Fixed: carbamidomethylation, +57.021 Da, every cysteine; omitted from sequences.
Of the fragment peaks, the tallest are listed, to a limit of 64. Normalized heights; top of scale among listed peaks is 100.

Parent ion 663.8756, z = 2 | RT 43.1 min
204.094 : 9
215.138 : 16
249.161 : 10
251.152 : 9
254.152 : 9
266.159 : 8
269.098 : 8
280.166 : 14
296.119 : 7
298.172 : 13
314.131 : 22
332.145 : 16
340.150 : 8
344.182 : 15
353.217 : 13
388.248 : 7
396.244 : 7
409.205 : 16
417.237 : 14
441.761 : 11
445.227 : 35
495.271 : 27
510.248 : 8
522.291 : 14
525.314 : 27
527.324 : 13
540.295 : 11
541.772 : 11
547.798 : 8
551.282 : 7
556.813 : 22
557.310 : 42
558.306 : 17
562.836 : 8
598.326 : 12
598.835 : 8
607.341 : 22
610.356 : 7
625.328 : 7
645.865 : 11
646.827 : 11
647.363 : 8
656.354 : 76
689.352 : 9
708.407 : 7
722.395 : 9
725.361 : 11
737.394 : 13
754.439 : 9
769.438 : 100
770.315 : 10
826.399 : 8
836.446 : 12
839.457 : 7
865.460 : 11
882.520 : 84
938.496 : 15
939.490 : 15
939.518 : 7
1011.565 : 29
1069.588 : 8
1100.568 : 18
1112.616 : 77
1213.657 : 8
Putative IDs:
1) LTTELIMHIQK, 99%
Calculated mass: 1325.7377 Da
Precursor error: -0.8 ppm
Explained intensity: 62%
Backbone bonds with an ion: 8 of 10
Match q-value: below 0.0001
From protein: Interferon-induced GTP-binding protein Mx2 (MX2, P20592)
Location: 374-384
Observed mass: 1325.737 Da
Residues the ladder does not order: I9-K11
Fragment matches: {"b2": 215.138, "b3-H2O": 298.172, "int TTE-H2O": 314.131, "int TTE": 332.145, "int TEL": 344.182, "y3": 388.248, "a4": 417.237, "y7 2+": 441.761, "b4": 445.227, "int LIMH": 495.271, "int MHIQ": 510.248, "y4": 525.314, "b5-H2O": 540.295, "y9-H2O 2+": 547.798, "y9 2+": 556.813, "b5": 558.306, "y10-H2O 2+": 598.326, "y10 2+": 607.341, "y5": 656.354, "y6": 769.438, "y7": 882.520, "b8": 939.490, "y8": 1011.565, "y9": 1112.616, "y10": 1213.657}

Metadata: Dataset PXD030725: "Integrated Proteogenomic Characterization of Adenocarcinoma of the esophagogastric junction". Sample source (organism): Homo sapiens. Sample conditions: material: esophagogastric junction tissue. The sample was digested using trypsin. MS/MS acquired on autoflex.